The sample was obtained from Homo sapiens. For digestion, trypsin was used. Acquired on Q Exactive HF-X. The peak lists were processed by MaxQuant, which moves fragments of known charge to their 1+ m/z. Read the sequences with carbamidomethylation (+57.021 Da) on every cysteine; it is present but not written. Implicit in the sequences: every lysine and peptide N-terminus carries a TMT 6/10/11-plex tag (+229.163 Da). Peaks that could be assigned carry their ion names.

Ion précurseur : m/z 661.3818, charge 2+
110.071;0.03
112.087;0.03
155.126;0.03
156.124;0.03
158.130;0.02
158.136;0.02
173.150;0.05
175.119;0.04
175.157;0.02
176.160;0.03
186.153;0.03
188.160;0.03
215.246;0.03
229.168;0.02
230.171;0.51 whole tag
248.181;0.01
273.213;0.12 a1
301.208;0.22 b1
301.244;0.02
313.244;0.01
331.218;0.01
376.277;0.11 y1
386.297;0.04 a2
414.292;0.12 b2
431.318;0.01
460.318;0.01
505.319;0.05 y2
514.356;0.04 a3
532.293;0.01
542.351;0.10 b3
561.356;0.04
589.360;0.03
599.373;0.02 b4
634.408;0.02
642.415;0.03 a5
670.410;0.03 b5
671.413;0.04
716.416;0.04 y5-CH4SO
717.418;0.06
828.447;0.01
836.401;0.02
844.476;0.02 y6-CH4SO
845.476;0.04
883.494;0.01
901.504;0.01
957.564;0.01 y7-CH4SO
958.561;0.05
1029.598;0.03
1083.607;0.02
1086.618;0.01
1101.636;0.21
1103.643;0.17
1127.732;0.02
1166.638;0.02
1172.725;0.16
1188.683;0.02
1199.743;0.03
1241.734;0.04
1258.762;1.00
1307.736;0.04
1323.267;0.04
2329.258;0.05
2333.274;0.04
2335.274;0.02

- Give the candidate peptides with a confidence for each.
  ALQGAM[Oxidation]EK (firm)

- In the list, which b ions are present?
  b1, b2, b3, b4 and b5.